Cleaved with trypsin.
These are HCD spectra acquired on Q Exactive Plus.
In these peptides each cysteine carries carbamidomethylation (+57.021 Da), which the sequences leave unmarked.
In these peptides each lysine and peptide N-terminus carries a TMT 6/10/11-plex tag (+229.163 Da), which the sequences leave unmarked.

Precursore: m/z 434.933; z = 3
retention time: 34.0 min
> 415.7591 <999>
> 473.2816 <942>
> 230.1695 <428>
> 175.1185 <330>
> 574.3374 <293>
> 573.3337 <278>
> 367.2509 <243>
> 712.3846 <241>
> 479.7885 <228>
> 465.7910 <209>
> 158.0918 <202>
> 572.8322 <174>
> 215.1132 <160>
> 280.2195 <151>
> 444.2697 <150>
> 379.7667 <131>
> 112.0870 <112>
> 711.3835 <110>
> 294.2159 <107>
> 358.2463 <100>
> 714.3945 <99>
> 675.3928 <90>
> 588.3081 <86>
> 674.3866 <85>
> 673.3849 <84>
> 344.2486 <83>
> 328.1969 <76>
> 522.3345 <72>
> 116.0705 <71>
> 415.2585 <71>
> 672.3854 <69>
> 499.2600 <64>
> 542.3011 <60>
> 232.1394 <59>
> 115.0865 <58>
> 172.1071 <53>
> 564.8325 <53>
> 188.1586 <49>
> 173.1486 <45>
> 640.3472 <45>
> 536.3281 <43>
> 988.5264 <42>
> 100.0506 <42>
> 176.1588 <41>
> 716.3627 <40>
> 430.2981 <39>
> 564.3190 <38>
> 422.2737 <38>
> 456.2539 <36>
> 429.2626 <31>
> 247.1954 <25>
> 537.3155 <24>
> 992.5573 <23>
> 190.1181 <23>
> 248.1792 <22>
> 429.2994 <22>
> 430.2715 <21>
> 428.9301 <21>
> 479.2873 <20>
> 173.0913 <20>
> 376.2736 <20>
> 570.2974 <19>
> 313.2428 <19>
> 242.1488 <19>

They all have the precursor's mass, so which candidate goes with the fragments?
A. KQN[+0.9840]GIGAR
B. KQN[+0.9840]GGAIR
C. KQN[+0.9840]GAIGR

Candidate C. How many b and y ions match? 9 for A, 9 for B and 11 for C.

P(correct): 99%
Annotated peaks: 112.0870: immonium R-17, 158.0918: y1-17, 175.1185: y1, 215.1132: y2-17, 230.1695: intact tag, 232.1394: y2, 242.1488: int(GAI), 294.2159: b1^2, 328.1969: y3-17, 358.2463: b2^2, 415.7591: b3^2, 428.9301: prec-18^3, 429.2626: prec-17^3, 444.2697: b4^2, 456.2539: y5-17, 473.2816: y5, 479.7885: b5^2, 536.3281: b6^2, 588.3081: y6, 716.3627: y7